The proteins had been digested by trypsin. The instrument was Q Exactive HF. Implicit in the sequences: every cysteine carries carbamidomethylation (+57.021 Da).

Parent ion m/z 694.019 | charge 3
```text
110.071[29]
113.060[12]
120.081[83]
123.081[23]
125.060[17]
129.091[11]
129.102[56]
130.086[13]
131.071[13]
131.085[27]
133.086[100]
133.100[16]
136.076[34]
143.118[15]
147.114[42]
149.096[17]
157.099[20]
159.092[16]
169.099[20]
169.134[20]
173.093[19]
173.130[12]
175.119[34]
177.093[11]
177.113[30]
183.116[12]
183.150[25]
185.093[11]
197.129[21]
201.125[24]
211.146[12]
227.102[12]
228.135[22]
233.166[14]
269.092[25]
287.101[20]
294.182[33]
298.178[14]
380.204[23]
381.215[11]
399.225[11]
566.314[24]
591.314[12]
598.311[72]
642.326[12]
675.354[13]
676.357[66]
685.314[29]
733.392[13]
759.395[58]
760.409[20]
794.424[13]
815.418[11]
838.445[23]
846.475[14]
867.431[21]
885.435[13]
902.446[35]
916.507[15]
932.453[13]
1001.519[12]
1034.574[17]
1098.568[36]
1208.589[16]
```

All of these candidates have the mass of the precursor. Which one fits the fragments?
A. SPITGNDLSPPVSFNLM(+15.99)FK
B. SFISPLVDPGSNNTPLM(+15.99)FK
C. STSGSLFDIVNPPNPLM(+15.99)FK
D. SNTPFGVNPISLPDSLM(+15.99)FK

A fits best. In terms of matched b and y ions, the counts are 12 for A, 2 for B, 2 for C and 2 for D.

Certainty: confident, 99%
What each peak is: 120.081 -> immonium F | 129.102 -> y1-18 | 130.086 -> y1-17 | 147.114 -> y1 | 157.099 -> a2 | 185.093 -> b2 | 287.101 -> GND internal | 294.182 -> y2 | 298.178 -> b3 | 381.215 -> b4-18 | 399.225 -> b4 | 566.314 -> y10-64^2 | 598.311 -> y10^2 | 642.326 -> PPVSFN internal | 685.314 -> b7 | 815.418 -> y6 | 838.445 -> y7-64 | 867.431 -> b9-18 | 885.435 -> b9 | 902.446 -> y7 | 1001.519 -> y8 | 1034.574 -> y9-64 | 1098.568 -> y9